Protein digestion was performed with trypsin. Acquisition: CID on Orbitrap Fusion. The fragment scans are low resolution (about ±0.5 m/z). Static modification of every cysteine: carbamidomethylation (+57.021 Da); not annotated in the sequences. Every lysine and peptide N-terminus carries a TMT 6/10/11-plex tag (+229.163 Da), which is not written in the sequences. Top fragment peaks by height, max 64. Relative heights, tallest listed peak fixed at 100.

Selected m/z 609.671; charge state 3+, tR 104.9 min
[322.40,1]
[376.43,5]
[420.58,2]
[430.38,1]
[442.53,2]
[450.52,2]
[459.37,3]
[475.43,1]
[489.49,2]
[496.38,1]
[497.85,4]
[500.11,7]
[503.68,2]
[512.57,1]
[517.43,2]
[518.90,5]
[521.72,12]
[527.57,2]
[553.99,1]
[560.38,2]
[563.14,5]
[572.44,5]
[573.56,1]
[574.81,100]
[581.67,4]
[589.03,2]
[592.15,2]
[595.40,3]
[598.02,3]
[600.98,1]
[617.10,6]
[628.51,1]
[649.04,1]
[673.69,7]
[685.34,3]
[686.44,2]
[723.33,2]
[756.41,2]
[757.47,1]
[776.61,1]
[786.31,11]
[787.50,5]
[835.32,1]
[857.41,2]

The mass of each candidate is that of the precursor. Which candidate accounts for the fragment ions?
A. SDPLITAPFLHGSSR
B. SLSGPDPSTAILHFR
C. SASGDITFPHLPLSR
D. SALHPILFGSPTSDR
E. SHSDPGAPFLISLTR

B

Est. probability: 99%
Explained peaks: 459.37: y3 +HFR, 572.44: y4 +L, 685.34: y5 +I, 756.41: y6 +A, 521.72: y9^2 +PST, 786.31: b6, 489.49: a3, 573.56: y4 M+1, 686.44: y5 M+1, 757.47: y6 M+1, 787.50: b6 M+1